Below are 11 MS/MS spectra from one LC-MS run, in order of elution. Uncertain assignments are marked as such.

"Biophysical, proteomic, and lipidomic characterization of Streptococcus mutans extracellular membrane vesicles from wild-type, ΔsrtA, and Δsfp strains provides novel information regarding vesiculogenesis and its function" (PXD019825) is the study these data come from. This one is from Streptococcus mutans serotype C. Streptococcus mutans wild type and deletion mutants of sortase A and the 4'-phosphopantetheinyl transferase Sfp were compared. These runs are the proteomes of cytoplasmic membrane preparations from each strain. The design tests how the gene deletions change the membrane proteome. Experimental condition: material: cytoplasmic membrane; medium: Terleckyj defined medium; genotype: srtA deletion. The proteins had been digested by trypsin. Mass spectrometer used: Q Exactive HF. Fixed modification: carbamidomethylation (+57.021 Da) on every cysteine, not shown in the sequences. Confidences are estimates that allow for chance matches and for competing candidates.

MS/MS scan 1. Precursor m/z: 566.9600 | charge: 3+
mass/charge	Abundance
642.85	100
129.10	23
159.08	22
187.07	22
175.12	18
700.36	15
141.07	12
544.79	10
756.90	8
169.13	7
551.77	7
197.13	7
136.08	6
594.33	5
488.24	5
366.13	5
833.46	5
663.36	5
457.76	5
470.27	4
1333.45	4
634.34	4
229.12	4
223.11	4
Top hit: GEIDPVIGRDEEITR [high]
Error: -0.2 ppm | Cleavages seen: 7 of 14
Peak labels:
a2	159.08
PV-CO internal	169.13
y1	175.12
b2	187.07
PV internal	197.13
ID internal	229.12
y8^2	488.24
y9^2	544.79
y10^2	594.33
y11-NH3^2	634.34
y11^2	642.85
y12^2	700.36
y13^2	756.90

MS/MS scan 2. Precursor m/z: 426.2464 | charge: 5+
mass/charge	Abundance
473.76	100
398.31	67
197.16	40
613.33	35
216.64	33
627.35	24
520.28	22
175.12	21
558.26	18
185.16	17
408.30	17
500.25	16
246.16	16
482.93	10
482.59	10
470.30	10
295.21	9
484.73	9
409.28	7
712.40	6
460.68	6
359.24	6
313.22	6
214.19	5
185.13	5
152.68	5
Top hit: KVLEVIDRLDYRPNAVAR [fairly high]
Error: -0.2 ppm | Cleavages seen: 7 of 17
Peak labels:
y1	175.12
y2	246.16
b4	470.30
y8^2	473.76
y12^3	482.59
DRLD internal	500.25
y13^3	520.28
y6	627.35

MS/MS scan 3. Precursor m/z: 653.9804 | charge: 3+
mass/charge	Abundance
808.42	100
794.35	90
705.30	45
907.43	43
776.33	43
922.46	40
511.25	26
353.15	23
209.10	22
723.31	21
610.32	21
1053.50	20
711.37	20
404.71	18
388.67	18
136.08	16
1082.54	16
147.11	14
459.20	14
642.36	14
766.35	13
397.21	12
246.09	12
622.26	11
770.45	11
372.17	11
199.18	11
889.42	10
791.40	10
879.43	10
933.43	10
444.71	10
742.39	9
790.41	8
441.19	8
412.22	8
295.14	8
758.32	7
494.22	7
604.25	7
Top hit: HAYSYTAIMNPTVNSYK [high]
Error: -0.1 ppm | Cleavages seen: 14 of 16
Peak labels:
imm(Y)	136.08
y1	147.11
b2	209.10
MN internal	246.09
b6-H2O^2	353.15
b3	372.17
b7-H2O^2	388.67
y3	397.21
y7^2	404.71
NPTV internal	412.22
b4-H2O	441.19
b4	459.20
y4-NH3	494.22
y4	511.25
b5-H2O	604.25
y5	610.32
b5	622.26
b6-H2O	705.30
y6	711.37
b6	723.31
a7	766.35
b7-H2O	776.33
y7-H2O	790.41
y7-NH3	791.40
b7	794.35
y7	808.42
a8	879.43
b8-H2O	889.42
b8	907.43
y8	922.46
y9	1053.50

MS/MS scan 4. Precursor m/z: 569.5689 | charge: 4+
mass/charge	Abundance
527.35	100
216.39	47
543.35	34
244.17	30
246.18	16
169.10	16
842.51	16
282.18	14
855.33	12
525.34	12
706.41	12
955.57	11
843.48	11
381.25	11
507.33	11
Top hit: KLISTYADENGKLTVDPAIVK [fairly high]
Error: -0.3 ppm | Cleavages seen: 4 of 20
Peak labels:
PA internal	169.10
y2	246.18
PAI internal	282.18
PAIV internal	381.25
b5-H2O	525.34
y5	527.35
b5	543.35
b6	706.41

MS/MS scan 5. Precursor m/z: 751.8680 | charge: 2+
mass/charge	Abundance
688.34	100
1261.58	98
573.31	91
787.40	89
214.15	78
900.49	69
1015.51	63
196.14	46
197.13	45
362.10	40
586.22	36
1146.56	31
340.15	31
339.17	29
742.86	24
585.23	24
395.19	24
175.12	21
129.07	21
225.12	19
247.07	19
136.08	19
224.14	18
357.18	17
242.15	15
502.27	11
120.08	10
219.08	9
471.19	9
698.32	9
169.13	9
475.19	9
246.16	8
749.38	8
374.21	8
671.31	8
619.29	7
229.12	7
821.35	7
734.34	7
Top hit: QIDMDLVDAQQAR [high]
Error: +1.3 ppm | Cleavages seen: 11 of 12
Peak labels:
y1	175.12
a2	214.15
DM-CO internal	219.08
b2-H2O	224.14
b2-NH3	225.12
ID internal	229.12
b2	242.15
y2	246.16
DM internal	247.07
b3-H2O	339.17
b3-NH3	340.15
b3	357.18
DMD internal	362.10
y3	374.21
b4-NH3	471.19
IDMD internal	475.19
y4	502.27
y5	573.31
b5-H2O	585.23
b5-NH3	586.22
y6-NH3	671.31
y6	688.34
b6-H2O	698.32
precursor-H2O^2	742.86
y7	787.40
y8	900.49
y9	1015.51
y10	1146.56
y11	1261.58

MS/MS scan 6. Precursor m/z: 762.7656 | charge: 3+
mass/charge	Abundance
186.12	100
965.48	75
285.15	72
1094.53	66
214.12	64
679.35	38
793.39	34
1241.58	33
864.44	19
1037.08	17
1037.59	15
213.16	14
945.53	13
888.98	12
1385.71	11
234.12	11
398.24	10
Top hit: NVAIIAHVDHGKTTLVDELLK [low]
Peak labels:
a2	186.12
LV internal	213.16
b2	214.12
b3	285.15
b4	398.24
y19^2	1037.08

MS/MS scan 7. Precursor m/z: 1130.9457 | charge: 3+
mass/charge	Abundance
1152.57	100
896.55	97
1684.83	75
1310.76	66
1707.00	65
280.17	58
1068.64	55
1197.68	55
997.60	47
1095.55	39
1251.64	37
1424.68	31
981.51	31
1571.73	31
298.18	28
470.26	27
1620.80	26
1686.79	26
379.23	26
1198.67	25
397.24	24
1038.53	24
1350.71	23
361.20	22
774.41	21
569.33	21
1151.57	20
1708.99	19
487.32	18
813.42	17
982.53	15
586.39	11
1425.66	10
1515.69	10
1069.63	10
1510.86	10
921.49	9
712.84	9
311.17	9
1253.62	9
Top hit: KVGM[Oxidation]TQIFTESGEFIPVTVIEATPNVVLQVK [fairly high]
Error: -0.1 ppm | Cleavages seen: 14 of 30
Peak labels:
PVT-H2O internal	280.17
PVT internal	298.18
PNV internal	311.17
PVTV internal	397.24
y4	487.32
y5	586.39
b13^2	712.84
b7	774.41
y8	896.55
b8	921.49
y9	997.60
y10	1068.64
b10	1151.57
y11	1197.68
y12	1310.76
b13	1424.68
y14	1510.86
b14	1571.73
b15	1684.83
y16	1707.00

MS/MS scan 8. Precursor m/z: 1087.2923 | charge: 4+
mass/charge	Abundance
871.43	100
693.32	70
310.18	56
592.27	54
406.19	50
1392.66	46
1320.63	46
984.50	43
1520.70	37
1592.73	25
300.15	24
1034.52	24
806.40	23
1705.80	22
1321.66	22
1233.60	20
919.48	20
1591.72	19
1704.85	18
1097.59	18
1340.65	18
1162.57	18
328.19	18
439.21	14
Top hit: EVVEAMCENTERPVIFPISNPTKLAEASAQDLITWSDGK [fairly high]
Error: +3.6 ppm | Cleavages seen: 12 of 38
Peak labels:
VEA internal	300.15
b3-H2O	310.18
b3	328.19
y4	406.19
b4-H2O	439.21
y5	592.27
y6	693.32
y7	806.40
y8	919.48
y9	1034.52
y10	1162.57
y11	1233.60
y12	1320.63
b23^2	1321.66
y14	1520.70
y16	1704.85
b31-NH3^2	1705.80

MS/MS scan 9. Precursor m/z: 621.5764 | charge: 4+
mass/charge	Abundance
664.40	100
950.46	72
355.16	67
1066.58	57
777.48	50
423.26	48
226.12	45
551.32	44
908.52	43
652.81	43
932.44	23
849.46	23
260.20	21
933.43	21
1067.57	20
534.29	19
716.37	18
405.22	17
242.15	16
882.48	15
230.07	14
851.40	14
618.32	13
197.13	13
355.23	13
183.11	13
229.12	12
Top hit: VSANGKEYTPQEISAMILQYLK [fairly high]
Error: -0.5 ppm | Cleavages seen: 9 of 21
Peak labels:
PQ internal	226.12
LQ internal	242.15
y2	260.20
b4-NH3	355.16
ILQ internal	355.23
LQY internal	405.22
y3	423.26
y4-NH3	534.29
y4	551.32
b12^2	652.81
y5	664.40
y6	777.48
y7	908.52
b9-H2O	932.44
b9-NH3	933.43
b9	950.46
y9	1066.58

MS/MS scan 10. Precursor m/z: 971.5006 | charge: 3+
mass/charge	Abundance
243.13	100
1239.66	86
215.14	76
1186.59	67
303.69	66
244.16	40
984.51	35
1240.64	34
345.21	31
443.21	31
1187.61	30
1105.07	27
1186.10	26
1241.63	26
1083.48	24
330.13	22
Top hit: IEEAVYQLLEALGEDPNREGLLDTPK [low]
Peak labels:
a2	215.14
b2	243.13
y2	244.16
EEA internal	330.13
y3	345.21
b4	443.21
y21^2	1186.10
y11	1239.66
b11-H2O	1241.63

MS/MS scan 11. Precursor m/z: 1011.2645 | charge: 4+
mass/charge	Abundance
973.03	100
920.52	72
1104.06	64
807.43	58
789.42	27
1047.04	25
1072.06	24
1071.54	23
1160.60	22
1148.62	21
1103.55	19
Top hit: LNHVETLILDEADEMLNM[Oxidation]GFLEDIEAIISRVPETR [low]; else LNHVETLILDEADEM[Oxidation]LNMGFLEDIEAIISRVPETR [very low]
Peak labels (top candidate):
b7-H2O	789.42
b7	807.43
b8	920.52
y17^2	973.03
y19^2	1103.55
b10	1148.62